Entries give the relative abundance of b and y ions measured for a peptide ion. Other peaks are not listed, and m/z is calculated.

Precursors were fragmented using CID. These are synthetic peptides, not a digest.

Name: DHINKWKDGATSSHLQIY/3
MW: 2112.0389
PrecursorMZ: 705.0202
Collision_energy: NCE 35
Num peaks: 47
253.093 9 b(2)+
295.165 9 y(2)+
337.187 1 y(5)++
366.177 7 b(3)+
423.224 2 y(3)+
424.219 1 y(7)++
461.748 6 b(7)++
474.743 2 y(8)++
480.220 2 b(4)+
510.261 8 y(9)++
519.262 10 b(8)++
536.308 2 y(4)+
538.772 2 y(10)++
547.773 3 b(9)++
583.291 10 b(10)++
596.286 2 y(11)++
633.815 7 b(11)++
660.333 4 y(12)++
673.367 7 y(5)+
677.331 8 b(12)++
720.847 2 b(13)++
753.373 4 y(13)++
760.399 2 y(6)+
789.376 10 b(14)++
794.394 4 b(6)+
817.420 3 y(14)++
845.918 23 b(15)++
847.431 5 y(7)+
874.442 14 y(15)++
909.948 100 b(16)++
922.489 4 b(7)+
930.984 19 y(16)++
948.479 7 y(8)+
966.490 43 b(17)++
999.513 1 y(17)++
1019.516 1 y(9)+
1037.516 1 b(8)+
1076.537 5 y(10)+
1094.538 1 b(9)+
1165.575 1 b(10)+
1191.564 4 y(11)+
1266.623 1 b(11)+
1319.659 1 y(12)+
1353.655 1 b(12)+
1440.687 1 b(13)+
1505.738 1 y(13)+
1577.745 1 b(14)+

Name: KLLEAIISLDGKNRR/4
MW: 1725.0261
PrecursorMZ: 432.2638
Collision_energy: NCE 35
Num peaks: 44
166.114 1 y(2)++
175.119 1 y(1)+
210.798 1 y(5)+++
223.135 1 y(3)++
242.186 1 b(2)+
249.140 1 y(6)+++
278.179 1 b(5)++
286.835 1 y(7)+++
287.183 1 y(4)++
315.693 35 y(5)++
315.846 35 y(8)+++
331.220 1 y(2)+
334.721 2 b(6)++
353.540 43 y(9)+++
355.270 2 b(3)+
373.207 13 y(6)++
391.235 8 y(10)+++
391.263 8 b(7)++
414.914 4 y(11)+++
427.931 1 b(12)+++
429.749 1 y(7)++
457.928 1 y(12)+++
473.265 100 y(8)++
484.313 3 b(4)+
491.321 1 b(9)++
495.623 5 y(13)+++
529.807 76 y(9)++
533.318 14 y(14)+++
548.834 1 b(10)++
555.350 38 b(5)+
573.358 1 y(4)+
577.345 1 b(11)++
586.349 3 y(10)++
621.867 3 y(11)++
630.379 1 y(5)+
641.392 1 b(12)++
668.434 41 b(6)+
686.389 4 y(12)++
698.414 1 b(13)++
742.931 1 y(13)++
745.406 1 y(6)+
781.518 3 b(7)+
868.550 1 b(8)+
1096.661 1 b(10)+

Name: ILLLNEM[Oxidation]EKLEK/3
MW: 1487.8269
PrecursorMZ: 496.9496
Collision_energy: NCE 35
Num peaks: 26
147.113 1 y(1)+
227.175 7 b(2)+
259.171 1 y(4)++
276.155 1 y(2)+
340.259 1 b(3)+
389.239 1 y(3)+
397.210 1 y(6)++
453.344 1 b(4)+
461.731 1 y(7)++
517.334 1 y(4)+
518.753 3 y(8)++
567.386 1 b(5)+
575.295 6 y(9)++
607.347 1 b(10)++
631.837 100 y(10)++
646.377 1 y(5)+
671.868 1 b(11)++
688.379 12 y(11)++
696.429 1 b(6)+
793.412 1 y(6)+
843.464 1 b(7)+
922.455 1 y(7)+
972.507 1 b(8)+
1036.498 1 y(8)+
1100.602 1 b(9)+
1149.582 1 y(9)+

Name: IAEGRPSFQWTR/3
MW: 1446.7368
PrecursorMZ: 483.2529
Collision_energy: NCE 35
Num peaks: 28
175.119 1 y(1)+
185.128 6 b(2)+
264.150 1 b(5)++
276.167 1 y(2)+
295.656 1 y(4)++
312.677 1 b(6)++
314.171 1 b(3)+
356.193 1 b(7)++
369.190 1 y(5)++
371.193 1 b(4)+
429.727 1 b(8)++
461.233 2 y(7)++
462.246 2 y(3)+
493.756 1 b(9)++
527.294 1 b(5)+
567.794 13 y(9)++
586.796 1 b(10)++
590.305 1 y(4)+
624.346 1 b(6)+
632.315 100 y(10)++
637.320 1 b(11)++
667.834 44 y(11)++
711.378 1 b(7)+
737.373 1 y(5)+
824.405 1 y(6)+
858.447 1 b(8)+
921.458 1 y(7)+
986.505 1 b(9)+

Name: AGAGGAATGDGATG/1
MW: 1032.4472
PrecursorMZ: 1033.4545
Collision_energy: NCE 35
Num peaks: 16
385.183 8 b(6)+
456.220 10 b(7)+
477.194 6 y(6)+
557.268 22 b(8)+
578.242 41 y(7)+
614.289 9 b(9)+
649.279 36 y(8)+
720.316 15 y(9)+
729.316 97 b(10)+
777.337 9 y(10)+
786.338 16 b(11)+
834.359 32 y(11)+
857.375 90 b(12)+
905.396 14 y(12)+
958.422 100 b(13)+
962.417 4 y(13)+

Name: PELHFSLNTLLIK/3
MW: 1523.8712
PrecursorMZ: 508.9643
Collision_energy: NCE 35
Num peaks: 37
147.113 5 y(1)+
187.144 2 y(3)++
227.103 14 b(2)+
239.126 11 b(4)++
260.197 13 y(2)+
294.210 2 y(5)++
312.661 40 b(5)++
340.187 8 b(3)+
351.231 3 y(6)++
356.177 69 b(6)++
373.281 17 y(3)+
407.773 3 y(7)++
412.719 17 b(7)++
451.289 5 y(8)++
469.740 31 b(8)++
477.246 94 b(4)+
486.365 28 y(4)+
520.264 18 b(9)++
524.824 16 y(9)++
576.806 16 b(10)++
587.413 42 y(5)+
593.353 11 y(10)++
624.314 41 b(5)+
633.348 34 b(11)++
649.895 53 y(11)++
689.890 5 b(12)++
701.456 100 y(6)+
711.346 21 b(6)+
714.417 37 y(12)++
814.540 59 y(7)+
824.430 10 b(7)+
901.572 48 y(8)+
938.473 4 b(8)+
1039.521 4 b(9)+
1048.640 10 y(9)+
1152.605 4 b(10)+
1265.689 3 b(11)+

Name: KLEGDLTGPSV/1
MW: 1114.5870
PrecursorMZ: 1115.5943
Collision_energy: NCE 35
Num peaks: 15
359.193 8 y(4)+
371.229 3 b(3)+
428.250 6 b(4)+
460.240 12 y(5)+
543.277 48 b(5)+
573.324 23 y(6)+
656.361 54 b(6)+
688.351 1 y(7)+
745.373 16 y(8)+
757.409 100 b(7)+
814.430 86 b(8)+
874.415 10 y(9)+
911.483 8 b(9)+
987.499 20 y(10)+
998.515 42 b(10)+

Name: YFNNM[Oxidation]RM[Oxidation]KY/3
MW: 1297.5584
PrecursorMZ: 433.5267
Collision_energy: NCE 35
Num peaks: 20
182.081 2 y(1)+
229.109 1 y(3)++
307.160 1 y(4)++
310.176 1 y(2)+
311.139 8 b(2)+
380.678 1 y(5)++
437.699 1 y(6)++
457.212 1 y(3)+
494.721 100 y(7)++
495.202 100 b(7)++
539.225 1 b(4)+
559.250 7 b(8)++
568.255 68 y(8)++
613.313 1 y(4)+
686.260 1 b(5)+
760.348 1 y(5)+
842.361 1 b(6)+
874.391 1 y(6)+
988.434 1 y(7)+
989.397 1 b(7)+

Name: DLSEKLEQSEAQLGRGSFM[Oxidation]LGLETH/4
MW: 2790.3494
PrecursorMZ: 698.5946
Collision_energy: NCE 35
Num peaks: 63
229.118 2 b(2)+
250.129 1 y(4)++
257.124 2 y(2)+
278.640 1 y(5)++
287.148 1 b(5)++
316.150 1 b(3)+
335.182 2 y(6)++
386.167 5 y(3)+
408.700 3 y(7)++
445.193 1 b(4)+
472.240 2 b(8)++
478.578 1 y(13)+++
482.234 4 y(8)++
499.251 15 y(4)+
515.756 6 b(9)++
544.944 5 y(15)+++
554.261 1 y(10)++
556.273 36 y(5)+
573.288 2 b(5)+
580.278 12 b(10)++
615.796 12 b(11)++
632.311 3 y(11)++
659.655 4 y(18)+++
660.822 100 y(12)++
669.357 16 y(6)+
679.825 30 b(12)++
686.372 5 b(6)+
702.669 3 y(19)+++
708.341 8 b(19)+++
717.364 29 y(13)++
736.367 51 b(13)++
740.364 5 y(20)+++
764.878 12 b(14)++
765.042 12 b(21)+++
781.393 34 y(14)++
802.737 10 b(22)+++
815.415 5 b(7)+
816.912 23 y(15)++
842.929 9 b(15)++
871.439 3 b(16)++
879.434 2 b(24)+++
881.433 5 y(16)++
914.955 12 b(17)++
924.949 8 y(17)++
943.473 6 b(8)+
963.460 1 y(8)+
988.490 14 b(18)++
988.978 14 y(18)++
1030.505 1 b(9)+
1050.492 1 y(9)+
1053.500 4 y(19)++
1062.007 31 b(19)++
1107.514 1 y(10)+
1110.042 1 y(20)++
1118.549 1 b(20)++
1147.060 6 b(21)++
1159.548 5 b(10)+
1230.585 2 b(11)+
1268.123 1 b(23)++
1320.636 1 y(12)+
1338.668 1 y(24)++
1358.643 1 b(12)+
1471.728 1 b(13)+

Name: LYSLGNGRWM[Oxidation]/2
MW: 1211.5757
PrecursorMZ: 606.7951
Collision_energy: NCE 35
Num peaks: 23
277.155 26 b(2)+
340.153 1 y(5)++
352.133 19 y(2)+
364.187 24 b(3)+
368.663 3 y(6)++
425.205 4 y(7)++
431.233 11 b(8)++
468.721 33 y(8)++
477.271 5 b(4)+
508.234 9 y(3)+
524.272 8 b(9)++
534.292 6 b(5)+
550.253 18 y(9)++
565.255 34 y(4)+
648.335 7 b(6)+
679.298 29 y(5)+
705.357 1 b(7)+
736.320 100 y(6)+
849.404 25 y(7)+
861.458 19 b(8)+
936.436 79 y(8)+
1047.537 16 b(9)+
1099.499 1 y(9)+

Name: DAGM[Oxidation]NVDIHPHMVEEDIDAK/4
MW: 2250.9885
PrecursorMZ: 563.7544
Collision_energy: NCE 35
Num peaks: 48
167.092 1 y(3)++
187.071 19 b(2)+
218.150 25 y(2)+
244.093 5 b(3)+
281.148 2 y(5)++
333.177 8 y(3)+
391.128 6 b(4)+
396.185 1 y(10)+++
410.190 4 y(7)++
428.536 2 y(11)+++
445.525 3 b(12)+++
446.261 12 y(4)+
459.724 5 y(8)++
474.222 7 y(12)+++
478.548 13 b(13)+++
485.208 7 b(9)++
505.171 3 b(5)+
511.917 100 y(13)+++
521.562 11 b(14)+++
525.245 6 y(9)++
533.735 12 b(10)++
564.577 1 b(15)+++
593.774 3 y(10)++
602.264 17 b(11)++
604.240 7 b(6)+
640.614 5 b(17)+++
642.300 34 y(11)++
670.308 41 y(17)+++
710.830 12 y(12)++
712.994 6 y(19)+++
719.266 25 b(7)+
767.372 12 y(13)++
781.840 4 b(14)++
819.373 22 y(7)+
832.351 2 b(8)+
846.361 2 b(15)++
874.420 5 y(15)++
903.875 12 b(16)++
918.441 3 y(8)+
931.441 18 y(16)++
960.417 4 b(17)++
969.409 1 b(9)+
1049.482 1 y(9)+
1053.449 1 b(19)++
1066.462 1 b(10)+
1186.541 1 y(10)+
1203.521 1 b(11)+
1283.594 1 y(11)+

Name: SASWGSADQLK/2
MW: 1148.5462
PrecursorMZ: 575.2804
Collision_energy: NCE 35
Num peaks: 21
246.108 10 b(3)+
260.197 4 y(2)+
287.663 1 y(5)++
331.179 1 y(6)++
359.690 1 y(7)++
388.255 5 y(3)+
432.188 8 b(4)+
452.730 14 y(8)++
489.209 6 b(5)+
496.246 77 y(9)++
503.282 12 y(4)+
531.764 2 y(10)++
647.278 3 b(7)+
661.352 23 y(6)+
718.373 100 y(7)+
762.305 3 b(8)+
890.364 4 b(9)+
904.452 24 y(8)+
991.484 18 y(9)+
1003.448 8 b(10)+
1062.521 1 y(10)+